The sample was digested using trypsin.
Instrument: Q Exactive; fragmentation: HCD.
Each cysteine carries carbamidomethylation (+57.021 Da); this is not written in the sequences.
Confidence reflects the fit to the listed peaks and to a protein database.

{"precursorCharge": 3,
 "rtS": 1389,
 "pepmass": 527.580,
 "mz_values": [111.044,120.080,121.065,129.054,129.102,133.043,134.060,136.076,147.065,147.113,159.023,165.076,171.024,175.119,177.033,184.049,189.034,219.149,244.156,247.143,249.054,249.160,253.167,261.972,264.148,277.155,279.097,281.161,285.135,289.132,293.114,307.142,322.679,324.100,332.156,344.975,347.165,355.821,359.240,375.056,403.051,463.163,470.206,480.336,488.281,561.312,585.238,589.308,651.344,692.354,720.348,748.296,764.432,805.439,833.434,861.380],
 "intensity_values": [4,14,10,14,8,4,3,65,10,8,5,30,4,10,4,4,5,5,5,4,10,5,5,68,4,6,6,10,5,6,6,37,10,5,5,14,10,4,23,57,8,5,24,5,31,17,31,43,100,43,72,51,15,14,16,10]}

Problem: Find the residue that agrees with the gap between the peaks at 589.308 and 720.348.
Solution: Observed 131.040, residue mass 131.040, matched to methionine (M).

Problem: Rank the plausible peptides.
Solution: IRDGFMIYDYCK
Est. probability: 0.99

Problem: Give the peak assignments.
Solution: 120.080 -> F immonium, 129.102 -> y1-H2O, 133.043 -> C(cam) immonium, 136.076 -> Y immonium, 147.113 -> y1, 253.167 -> b2-NH3, 289.132 -> y2-H2O, 307.142 -> y2, 470.206 -> y3, 561.312 -> a5, 585.238 -> y4, 589.308 -> b5, 692.354 -> a6, 720.348 -> b6, 748.296 -> y5, 805.439 -> a7, 833.434 -> b7, 861.380 -> y6

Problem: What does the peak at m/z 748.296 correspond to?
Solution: The peak at m/z 748.296 is the ion y5, which here means the last 5 residues (YDYCK), charge 1+.

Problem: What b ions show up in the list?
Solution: b5, b6 and b7.

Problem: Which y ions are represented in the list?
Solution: y1, y2, y3, y4, y5 and y6.